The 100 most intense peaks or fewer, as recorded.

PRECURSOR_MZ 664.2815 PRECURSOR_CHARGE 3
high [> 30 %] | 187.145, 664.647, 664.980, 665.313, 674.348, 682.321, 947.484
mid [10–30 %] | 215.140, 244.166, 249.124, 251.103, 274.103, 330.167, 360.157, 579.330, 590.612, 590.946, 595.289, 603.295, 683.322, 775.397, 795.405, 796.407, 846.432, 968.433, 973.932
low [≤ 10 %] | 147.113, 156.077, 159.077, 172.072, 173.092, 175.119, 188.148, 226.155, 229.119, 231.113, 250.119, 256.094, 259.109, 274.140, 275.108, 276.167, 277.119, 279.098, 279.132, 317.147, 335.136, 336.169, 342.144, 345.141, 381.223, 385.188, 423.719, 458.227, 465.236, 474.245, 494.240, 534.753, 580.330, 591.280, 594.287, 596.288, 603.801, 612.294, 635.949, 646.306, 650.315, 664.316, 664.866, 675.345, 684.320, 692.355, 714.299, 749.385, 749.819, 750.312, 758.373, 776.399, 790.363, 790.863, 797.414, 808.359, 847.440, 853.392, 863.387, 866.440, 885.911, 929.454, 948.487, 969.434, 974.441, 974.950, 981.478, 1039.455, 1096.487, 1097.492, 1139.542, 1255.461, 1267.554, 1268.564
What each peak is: 147.113 (y1), 244.166 (y2), 381.223 (y3), 579.330 (y5), 853.392 (y7), 968.433 (y8), 1039.455 (y9), 1096.487 (y10), 1267.554 (y12), 714.299 (y13^2+), 749.819 (y14^2+), 215.140 (b2), 330.167 (b3), 226.155 (y2-18), 187.145 (a2), 336.169 (internal PTH), 188.148 (a2 iso1), 580.330 (y5 iso1), 969.434 (y8 iso1), 1097.492 (y10 iso1), 1268.564 (y12 iso1)
Call: TLDYAC(+57.02)GNGADC(+57.02)NPTHPK, probability 99%
Chemical formula: C81H123N25O30S2; Calculated mass: 1989.8309 Da; Cleavages seen: 13 of 17; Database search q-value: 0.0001; Order not fixed by the main ion series: T1-L2, G7-N8, C12-N13, P14-T15

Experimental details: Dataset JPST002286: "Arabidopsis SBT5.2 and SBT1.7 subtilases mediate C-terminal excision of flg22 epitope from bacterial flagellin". Experimental condition: organism: Arabidopsis thaliana; strain: Columbia; material: submerged culture medium; genotype: wild type; medium: B5 liquid medium with 1% sucrose; extract: Lys-C/trypsin digest. Protease used: trypsin. MS/MS on Q Exactive, fragmentation by HCD.